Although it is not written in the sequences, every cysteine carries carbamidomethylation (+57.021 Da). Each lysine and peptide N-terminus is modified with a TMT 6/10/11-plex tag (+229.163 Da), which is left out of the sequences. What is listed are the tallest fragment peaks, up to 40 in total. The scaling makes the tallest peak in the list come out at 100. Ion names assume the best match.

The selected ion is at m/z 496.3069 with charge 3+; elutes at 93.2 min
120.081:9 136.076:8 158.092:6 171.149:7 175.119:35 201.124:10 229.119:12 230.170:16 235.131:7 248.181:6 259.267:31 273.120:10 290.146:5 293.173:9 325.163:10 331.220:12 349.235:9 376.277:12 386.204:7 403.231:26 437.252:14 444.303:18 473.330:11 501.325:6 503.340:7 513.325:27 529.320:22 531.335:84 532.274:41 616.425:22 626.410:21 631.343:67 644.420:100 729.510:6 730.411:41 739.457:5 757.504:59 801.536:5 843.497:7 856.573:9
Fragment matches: 175.119 = y1; 290.146 = y2; 403.231 = y3; 532.274 = y4; 631.343 = y5; 730.411 = y6; 843.497 = y7; 331.220 = b1; 444.303 = b2; 531.335 = b3; 644.420 = b4; 757.504 = b5; 856.573 = b6; 158.092 = y1-NH3; 273.120 = y2-NH3; 386.204 = y3-NH3; 513.325 = b3-H2O; 626.410 = b4-H2O; 503.340 = a3; 616.425 = a4; 729.510 = a5; 201.124 = int(LS); 229.119 = int(VE); 230.170 = tag ion
Candidate peptides: {"TLSLLVVELDR": "99%"}
Formula: C64[13C]4H120N15[15N]O20
Calculated mass: 1485.8969 Da
Share of listed intensity explained: 79%
Backbone bonds with an ion: 10 of 10
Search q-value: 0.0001
Organism: Bacillus subtilis
Order not shown by the fragments: none

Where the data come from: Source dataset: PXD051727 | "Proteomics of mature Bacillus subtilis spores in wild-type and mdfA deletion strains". Sample source (organism): Bacillus subtilis PY79. Sample details: strain: PY79; material: mature spores; extract: high pH reversed-phase peptide fraction; fraction: 5. Digested with trypsin. Mass spectrometer used: Orbitrap Fusion.